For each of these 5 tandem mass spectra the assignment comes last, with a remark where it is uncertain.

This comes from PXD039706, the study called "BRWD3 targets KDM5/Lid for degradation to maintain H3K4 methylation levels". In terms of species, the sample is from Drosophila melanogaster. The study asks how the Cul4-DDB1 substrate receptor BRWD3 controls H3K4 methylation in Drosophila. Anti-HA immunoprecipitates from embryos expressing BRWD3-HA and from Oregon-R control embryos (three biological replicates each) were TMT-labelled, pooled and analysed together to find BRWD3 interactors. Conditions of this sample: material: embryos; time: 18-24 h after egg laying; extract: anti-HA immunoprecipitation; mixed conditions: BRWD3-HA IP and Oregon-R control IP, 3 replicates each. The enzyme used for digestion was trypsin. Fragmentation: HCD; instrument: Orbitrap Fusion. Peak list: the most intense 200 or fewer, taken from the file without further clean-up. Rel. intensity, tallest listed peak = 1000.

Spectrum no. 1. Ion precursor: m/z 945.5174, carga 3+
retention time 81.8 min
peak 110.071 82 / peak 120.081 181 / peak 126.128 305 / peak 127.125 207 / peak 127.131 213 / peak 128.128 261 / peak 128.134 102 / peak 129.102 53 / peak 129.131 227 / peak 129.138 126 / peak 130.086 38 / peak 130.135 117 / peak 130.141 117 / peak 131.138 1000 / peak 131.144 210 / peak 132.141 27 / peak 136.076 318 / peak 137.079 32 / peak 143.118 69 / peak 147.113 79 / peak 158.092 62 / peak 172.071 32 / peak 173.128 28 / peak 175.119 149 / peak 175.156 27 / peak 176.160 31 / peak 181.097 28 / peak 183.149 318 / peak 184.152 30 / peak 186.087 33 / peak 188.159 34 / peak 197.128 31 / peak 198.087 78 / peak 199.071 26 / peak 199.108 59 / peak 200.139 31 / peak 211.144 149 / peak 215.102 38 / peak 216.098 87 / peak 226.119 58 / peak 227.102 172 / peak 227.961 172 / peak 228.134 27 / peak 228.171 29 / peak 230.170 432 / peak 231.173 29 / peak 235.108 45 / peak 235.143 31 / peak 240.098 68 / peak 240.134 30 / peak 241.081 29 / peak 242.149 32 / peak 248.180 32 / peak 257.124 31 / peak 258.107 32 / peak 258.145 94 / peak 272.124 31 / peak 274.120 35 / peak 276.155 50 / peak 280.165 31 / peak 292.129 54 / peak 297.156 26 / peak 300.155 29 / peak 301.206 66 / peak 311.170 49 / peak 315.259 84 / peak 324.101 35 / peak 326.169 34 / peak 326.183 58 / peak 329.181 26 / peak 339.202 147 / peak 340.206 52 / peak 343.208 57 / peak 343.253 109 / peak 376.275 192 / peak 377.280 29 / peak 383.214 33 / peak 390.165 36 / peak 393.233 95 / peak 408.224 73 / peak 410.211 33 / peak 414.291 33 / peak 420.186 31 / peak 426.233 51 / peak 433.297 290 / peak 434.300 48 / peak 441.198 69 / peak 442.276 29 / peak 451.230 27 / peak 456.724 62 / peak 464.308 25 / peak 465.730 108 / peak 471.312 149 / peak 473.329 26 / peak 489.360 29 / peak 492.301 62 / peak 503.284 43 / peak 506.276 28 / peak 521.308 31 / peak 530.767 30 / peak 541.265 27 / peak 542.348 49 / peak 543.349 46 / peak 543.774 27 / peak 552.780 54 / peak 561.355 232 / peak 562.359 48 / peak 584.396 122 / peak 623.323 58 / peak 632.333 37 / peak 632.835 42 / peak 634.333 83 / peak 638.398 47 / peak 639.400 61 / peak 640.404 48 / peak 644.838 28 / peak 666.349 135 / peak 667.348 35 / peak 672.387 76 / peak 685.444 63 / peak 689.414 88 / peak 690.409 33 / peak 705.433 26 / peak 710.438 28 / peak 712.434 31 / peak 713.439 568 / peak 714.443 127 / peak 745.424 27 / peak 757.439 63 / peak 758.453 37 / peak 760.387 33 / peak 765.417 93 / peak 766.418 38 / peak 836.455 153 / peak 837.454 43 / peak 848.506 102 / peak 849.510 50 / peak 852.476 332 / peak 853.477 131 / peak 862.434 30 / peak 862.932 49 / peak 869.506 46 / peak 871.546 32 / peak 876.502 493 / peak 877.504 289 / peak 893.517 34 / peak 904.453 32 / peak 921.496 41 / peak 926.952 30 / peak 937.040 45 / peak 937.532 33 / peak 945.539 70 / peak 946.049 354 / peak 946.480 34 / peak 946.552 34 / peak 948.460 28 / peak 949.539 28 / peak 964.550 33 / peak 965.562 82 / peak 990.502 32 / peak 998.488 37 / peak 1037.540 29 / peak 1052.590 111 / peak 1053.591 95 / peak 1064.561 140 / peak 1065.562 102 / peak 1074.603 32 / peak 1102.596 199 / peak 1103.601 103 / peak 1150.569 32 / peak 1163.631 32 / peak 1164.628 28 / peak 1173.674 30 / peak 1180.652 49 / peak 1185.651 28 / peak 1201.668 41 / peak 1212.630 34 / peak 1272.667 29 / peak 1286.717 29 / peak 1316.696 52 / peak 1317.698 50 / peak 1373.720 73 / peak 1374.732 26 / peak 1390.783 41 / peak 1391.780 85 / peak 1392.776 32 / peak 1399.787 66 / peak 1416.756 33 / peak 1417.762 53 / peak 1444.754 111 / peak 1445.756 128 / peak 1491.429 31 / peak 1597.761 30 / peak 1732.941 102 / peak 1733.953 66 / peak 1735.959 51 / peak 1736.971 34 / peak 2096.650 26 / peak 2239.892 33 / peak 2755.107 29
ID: [TMT6plex]-LQLEYPEVN[Deamidated]GAPIQSIYQQGK[TMT6plex], 99%
Explained peaks: y1 376.275; y2 433.297; y3 561.355; y4 689.414; y5 852.476; y6 965.562; y7 1052.590; y8 1180.652; y10 1390.783; y14 1732.941; b1 343.253; b2 471.312; b3 584.396; b4 713.439; b5 876.502; b7 1102.596; b8 1201.668; b9 1316.696; b10 1373.720; b11 1444.754; y3-H2O 543.349; y4-NH3 672.387; y8-NH3 1163.631; a1 315.259; a4 685.444; a5 848.506; a7 1074.603; a8 1173.674; a11 1416.756; precursor^2+ 1417.762; QG-CO internal 158.092; PI-CO internal 183.149; QG internal 186.087; QS-H2O internal 198.087; PE-CO internal 199.108; PI internal 211.144; VN[Deamidated] internal 215.102; QS internal 216.098; GAP internal 226.119; PE internal 227.102; QL internal 242.149; QQ internal 257.124; VN[Deamidated]G internal 272.124; YQ internal 292.129; IQS-H2O internal 311.170; PEV internal 326.169; IQS internal 329.181; PIQ internal 339.202; EYP internal 390.165; YQQ internal 420.186; PIQS internal 426.233; PEVN[Deamidated] internal 441.198; imm. Y 136.076; tag ion 230.170; reporter 126.128; reporter 127.125; reporter 127.131; reporter 128.128; reporter 128.134; reporter 129.131; reporter 129.138; reporter 130.135; reporter 130.141; reporter 131.138; reporter 131.144; reporter iso1 132.141; imm. Y iso1 137.079; PI-CO internal iso1 184.152; tag ion iso1 231.173; PIQ internal iso1 340.206; y1 iso1 377.280; y2 iso1 434.300; y3 iso1 562.359; b4 iso1 714.443; a5 iso1 849.510; y5 iso1 853.477; b5 iso1 877.504; y7 iso1 1053.591; b7 iso1 1103.601; y8-NH3 iso1 1164.628; b9 iso1 1317.698; b10 iso1 1374.732; b11 iso1 1445.756; y14 iso1 1733.953

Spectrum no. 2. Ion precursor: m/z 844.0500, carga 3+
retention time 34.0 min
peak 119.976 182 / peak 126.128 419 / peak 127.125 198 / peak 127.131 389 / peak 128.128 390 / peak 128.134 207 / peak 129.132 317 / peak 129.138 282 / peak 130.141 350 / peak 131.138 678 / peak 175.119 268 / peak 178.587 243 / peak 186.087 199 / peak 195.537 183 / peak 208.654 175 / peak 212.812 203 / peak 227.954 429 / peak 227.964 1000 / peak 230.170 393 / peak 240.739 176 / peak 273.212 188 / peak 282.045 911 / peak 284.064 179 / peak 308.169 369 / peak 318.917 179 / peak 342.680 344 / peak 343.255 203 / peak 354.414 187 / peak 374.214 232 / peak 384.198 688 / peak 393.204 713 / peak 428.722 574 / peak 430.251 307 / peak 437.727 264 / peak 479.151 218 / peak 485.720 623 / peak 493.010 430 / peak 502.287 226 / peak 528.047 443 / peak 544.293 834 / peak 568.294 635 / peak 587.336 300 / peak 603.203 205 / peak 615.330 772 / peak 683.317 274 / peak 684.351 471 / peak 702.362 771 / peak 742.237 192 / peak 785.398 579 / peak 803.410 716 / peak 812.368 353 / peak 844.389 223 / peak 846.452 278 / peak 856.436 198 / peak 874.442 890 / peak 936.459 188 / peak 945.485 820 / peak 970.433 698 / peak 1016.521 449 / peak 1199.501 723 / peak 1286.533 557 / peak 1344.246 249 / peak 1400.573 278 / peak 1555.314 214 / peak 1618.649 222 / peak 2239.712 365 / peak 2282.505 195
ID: [TMT6plex]-AENASTAAANNSGGDSAEDH[Carbamidomethyl]AAGR, 75%
Explained peaks: y1 175.119; y4 374.214; y5 568.294; y6 683.317; y7 812.368; y9 970.433; y9^2+ 485.720; y12 1199.501; y13 1286.533; y14 1400.573; b2 430.251; b3 544.293; b4 615.330; b5 702.362; b6 803.410; b7 874.442; b8 945.485; b9 1016.521; b5-H2O 684.351; b6-H2O 785.398; b7-H2O 856.436; a1 273.212; a4 587.336; a7 846.452; NA internal 186.087; tag ion 230.170; reporter 126.128; reporter 127.125; reporter 127.131; reporter 128.128; reporter 128.134; reporter 129.132; reporter 129.138; reporter 130.141; reporter 131.138

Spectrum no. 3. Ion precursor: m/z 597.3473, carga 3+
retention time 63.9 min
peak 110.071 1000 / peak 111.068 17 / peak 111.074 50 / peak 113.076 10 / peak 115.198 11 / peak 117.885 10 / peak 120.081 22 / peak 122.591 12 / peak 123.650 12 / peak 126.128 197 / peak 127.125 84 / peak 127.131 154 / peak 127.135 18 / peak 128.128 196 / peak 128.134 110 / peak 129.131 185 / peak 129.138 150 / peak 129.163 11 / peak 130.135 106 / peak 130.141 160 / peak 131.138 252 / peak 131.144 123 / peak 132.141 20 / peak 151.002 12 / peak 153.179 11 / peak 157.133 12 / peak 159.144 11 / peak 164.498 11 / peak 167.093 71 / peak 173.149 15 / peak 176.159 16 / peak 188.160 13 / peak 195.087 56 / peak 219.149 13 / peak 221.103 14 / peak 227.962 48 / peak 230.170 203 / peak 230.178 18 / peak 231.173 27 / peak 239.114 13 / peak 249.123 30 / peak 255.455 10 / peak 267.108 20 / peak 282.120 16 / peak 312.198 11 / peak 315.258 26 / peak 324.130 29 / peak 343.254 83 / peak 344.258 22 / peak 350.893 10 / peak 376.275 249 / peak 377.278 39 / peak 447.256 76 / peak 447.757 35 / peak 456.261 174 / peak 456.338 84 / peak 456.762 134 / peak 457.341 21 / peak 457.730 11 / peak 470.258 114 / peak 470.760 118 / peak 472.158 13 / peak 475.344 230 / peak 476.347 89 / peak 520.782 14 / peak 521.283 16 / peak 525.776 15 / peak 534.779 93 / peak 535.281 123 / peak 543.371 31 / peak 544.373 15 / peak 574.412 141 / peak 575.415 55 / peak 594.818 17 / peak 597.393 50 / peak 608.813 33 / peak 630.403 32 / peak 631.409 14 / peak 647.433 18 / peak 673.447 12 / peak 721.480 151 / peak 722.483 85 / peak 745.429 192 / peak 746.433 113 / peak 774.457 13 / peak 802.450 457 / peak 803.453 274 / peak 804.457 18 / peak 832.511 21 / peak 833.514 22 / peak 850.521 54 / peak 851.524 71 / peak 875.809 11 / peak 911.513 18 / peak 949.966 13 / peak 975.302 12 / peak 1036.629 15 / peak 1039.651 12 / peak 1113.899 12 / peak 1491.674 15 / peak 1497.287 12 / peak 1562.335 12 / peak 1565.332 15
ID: [TMT6plex]-LISSDGHEFVVK[TMT6plex] with an M+1 precursor, 99%
Explained peaks: y1 376.275; y2 475.344; y3 574.412; y4 721.480; y5 850.521; b1 343.254; b2 456.338; b3 543.371; b4 630.403; b5 745.429; b6 802.450; b7^2+ 470.258; b8^2+ 534.779; y5-H2O 832.511; b8-H2O^2+ 525.776; a1 315.258; a6 774.457; GH-CO internal 167.093; GH internal 195.087; HE-CO internal 239.114; HE internal 267.108; GHE internal 324.130; imm. H 110.071; imm. F 120.081; tag ion 230.170; reporter 126.128; reporter 127.125; reporter 127.131; reporter 127.135; reporter 128.128; reporter 128.134; reporter 129.131; reporter 129.138; reporter 130.135; reporter 130.141; reporter 131.138; reporter 131.144; imm. H iso1 111.074; reporter iso1 132.141; tag ion iso1 231.173; b1 iso1 344.258; y1 iso1 377.278; b2 iso1 457.341; b7^2+ iso1 470.760; y2 iso1 476.347; b8^2+ iso1 535.281; b3 iso1 544.373; y3 iso1 575.415; b4 iso1 631.409; y4 iso1 722.483; b5 iso1 746.433; b6 iso1 803.453; b6 iso2 804.457; y5-H2O iso1 833.514; y5 iso1 851.524

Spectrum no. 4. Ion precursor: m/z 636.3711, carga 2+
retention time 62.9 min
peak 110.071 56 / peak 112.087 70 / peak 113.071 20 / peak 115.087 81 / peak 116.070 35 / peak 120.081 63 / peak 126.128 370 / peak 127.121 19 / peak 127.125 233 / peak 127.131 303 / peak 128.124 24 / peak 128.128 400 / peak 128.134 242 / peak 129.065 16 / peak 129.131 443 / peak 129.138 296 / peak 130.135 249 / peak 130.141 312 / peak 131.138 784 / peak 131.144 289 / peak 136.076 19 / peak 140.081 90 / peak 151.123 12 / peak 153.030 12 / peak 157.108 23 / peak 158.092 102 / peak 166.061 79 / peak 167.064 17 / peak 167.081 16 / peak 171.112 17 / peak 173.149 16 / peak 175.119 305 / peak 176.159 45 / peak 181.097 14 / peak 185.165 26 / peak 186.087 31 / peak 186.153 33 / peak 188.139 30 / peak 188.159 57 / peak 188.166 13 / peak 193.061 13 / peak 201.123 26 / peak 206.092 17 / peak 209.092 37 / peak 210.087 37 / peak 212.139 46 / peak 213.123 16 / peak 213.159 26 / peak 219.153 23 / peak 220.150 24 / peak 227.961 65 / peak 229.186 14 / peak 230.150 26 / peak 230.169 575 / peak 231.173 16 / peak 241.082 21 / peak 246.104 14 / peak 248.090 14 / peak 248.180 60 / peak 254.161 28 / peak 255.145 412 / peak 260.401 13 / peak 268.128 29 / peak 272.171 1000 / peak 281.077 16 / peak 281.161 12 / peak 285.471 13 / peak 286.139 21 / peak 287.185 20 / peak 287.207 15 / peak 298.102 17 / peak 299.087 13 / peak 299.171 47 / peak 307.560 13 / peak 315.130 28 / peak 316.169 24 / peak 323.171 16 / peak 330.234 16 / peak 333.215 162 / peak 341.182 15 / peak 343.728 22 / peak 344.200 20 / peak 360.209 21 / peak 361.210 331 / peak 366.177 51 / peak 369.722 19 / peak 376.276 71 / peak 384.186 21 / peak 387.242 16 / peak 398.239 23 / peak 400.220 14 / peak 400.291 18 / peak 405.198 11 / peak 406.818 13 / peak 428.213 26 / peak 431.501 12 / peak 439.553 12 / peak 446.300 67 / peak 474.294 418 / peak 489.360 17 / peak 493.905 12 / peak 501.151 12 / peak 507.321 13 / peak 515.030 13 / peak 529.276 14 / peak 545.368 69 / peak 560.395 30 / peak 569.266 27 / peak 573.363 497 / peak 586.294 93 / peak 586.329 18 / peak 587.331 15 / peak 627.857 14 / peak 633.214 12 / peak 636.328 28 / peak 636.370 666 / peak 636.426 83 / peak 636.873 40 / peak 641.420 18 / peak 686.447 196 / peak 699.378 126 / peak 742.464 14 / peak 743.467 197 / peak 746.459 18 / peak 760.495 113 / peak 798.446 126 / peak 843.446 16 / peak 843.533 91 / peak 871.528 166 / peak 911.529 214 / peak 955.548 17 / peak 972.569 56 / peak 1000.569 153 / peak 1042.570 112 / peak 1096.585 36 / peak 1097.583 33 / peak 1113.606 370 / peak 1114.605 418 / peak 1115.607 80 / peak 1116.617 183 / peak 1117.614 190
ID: [TMT6plex]-MLVLGQEPR, 99%
Specificity: one end was not made by the enzyme
Explained peaks: y1 175.119; y2 272.171; y4 529.276; y5 586.294; y6 699.378; y7 798.446; y8 911.529; b1 361.210; b2 474.294; b3 573.363; b4 686.447; b5 743.467; b6 871.528; b7 1000.569; y1-H2O 157.108; y1-NH3 158.092; y2-H2O 254.161; y2-NH3 255.145; y3-NH3 384.186; y5-NH3 569.266; a1 333.215; a2 446.300; a3 545.368; a6 843.533; a7 972.569; precursor-NH3^2+ 627.857; precursor^2+ 636.370; LG internal 171.112; LV-CO internal 185.165; GQ internal 186.087; LV internal 213.159; LGQ internal 299.171; GQE internal 315.130; VLGQ internal 398.239; LGQE internal 428.213; imm. R-NH3 112.087; tag ion 230.169; reporter 126.128; reporter 127.121; reporter 127.125; reporter 127.131; reporter 128.124; reporter 128.128; reporter 128.134; reporter 129.131; reporter 129.138; reporter 130.135; reporter 130.141; reporter 131.138; reporter 131.144; tag ion iso1 231.173; precursor^2+ iso1 636.873

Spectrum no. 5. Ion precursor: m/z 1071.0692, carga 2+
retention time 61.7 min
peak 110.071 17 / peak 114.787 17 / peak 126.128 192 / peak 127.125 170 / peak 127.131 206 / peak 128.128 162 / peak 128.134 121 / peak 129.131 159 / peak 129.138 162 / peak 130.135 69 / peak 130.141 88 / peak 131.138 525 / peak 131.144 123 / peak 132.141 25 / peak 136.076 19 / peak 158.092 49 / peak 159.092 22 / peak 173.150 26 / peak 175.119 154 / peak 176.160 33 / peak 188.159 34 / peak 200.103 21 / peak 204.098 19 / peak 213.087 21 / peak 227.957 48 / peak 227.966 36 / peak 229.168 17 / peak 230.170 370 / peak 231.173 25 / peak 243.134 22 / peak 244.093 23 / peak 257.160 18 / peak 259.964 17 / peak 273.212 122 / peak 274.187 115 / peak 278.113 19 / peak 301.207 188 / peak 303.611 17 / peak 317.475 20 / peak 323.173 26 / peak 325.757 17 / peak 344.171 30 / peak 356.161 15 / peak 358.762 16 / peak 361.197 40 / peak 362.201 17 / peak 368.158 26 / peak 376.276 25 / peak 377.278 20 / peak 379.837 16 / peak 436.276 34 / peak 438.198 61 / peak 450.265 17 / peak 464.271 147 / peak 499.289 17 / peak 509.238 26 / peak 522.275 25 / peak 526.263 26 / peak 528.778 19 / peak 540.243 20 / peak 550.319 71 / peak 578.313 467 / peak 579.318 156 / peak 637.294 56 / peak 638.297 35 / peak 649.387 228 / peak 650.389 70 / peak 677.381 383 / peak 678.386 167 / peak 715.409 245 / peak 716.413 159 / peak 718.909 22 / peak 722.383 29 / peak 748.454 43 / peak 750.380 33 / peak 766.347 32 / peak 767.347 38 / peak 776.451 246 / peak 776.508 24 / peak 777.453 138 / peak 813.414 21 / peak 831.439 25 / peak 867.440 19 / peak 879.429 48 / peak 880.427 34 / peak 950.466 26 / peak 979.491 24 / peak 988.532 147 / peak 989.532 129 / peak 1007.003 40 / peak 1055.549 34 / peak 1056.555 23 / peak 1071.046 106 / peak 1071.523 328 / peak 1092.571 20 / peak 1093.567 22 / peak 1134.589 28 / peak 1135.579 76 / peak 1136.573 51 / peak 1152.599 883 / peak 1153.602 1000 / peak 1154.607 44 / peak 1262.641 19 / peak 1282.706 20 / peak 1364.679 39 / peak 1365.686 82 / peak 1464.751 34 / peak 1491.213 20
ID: [TMT6plex]-AYNVVPDPPQDAQIEVR with an M+1 precursor, 99%
Explained peaks: y1 175.119; y2 274.187; y6 715.409; y9 1055.549; y10 1152.599; y12 1364.679; b1 301.207; b2 464.271; b3 578.313; b4 677.381; b5 776.451; b7 988.532; y1-NH3 158.092; y2-NH3 257.160; y4-NH3 499.289; y7-NH3 813.414; y10-H2O 1134.589; y10-NH3 1135.579; a1 273.212; a2 436.276; a3 550.319; a4 649.387; a5 748.454; AQ internal 200.103; PD internal 213.087; IE internal 243.134; QD internal 244.093; YN internal 278.113; PPQ internal 323.173; DPPQ internal 438.198; PPQDA internal 509.238; PQDAQ internal 540.243; PPQDAQ internal 637.294; imm. Y 136.076; tag ion 230.170; reporter 126.128; reporter 127.125; reporter 127.131; reporter 128.128; reporter 128.134; reporter 129.131; reporter 129.138; reporter 130.135; reporter 130.141; reporter 131.138; reporter 131.144; reporter iso1 132.141; tag ion iso1 231.173; b3 iso1 579.318; PPQDAQ internal iso1 638.297; a4 iso1 650.389; b4 iso1 678.386; y6 iso1 716.413; b5 iso1 777.453; b7 iso1 989.532; y9 iso1 1056.555; y10-NH3 iso1 1136.573; y10 iso1 1153.602; y10 iso2 1154.607; y12 iso1 1365.686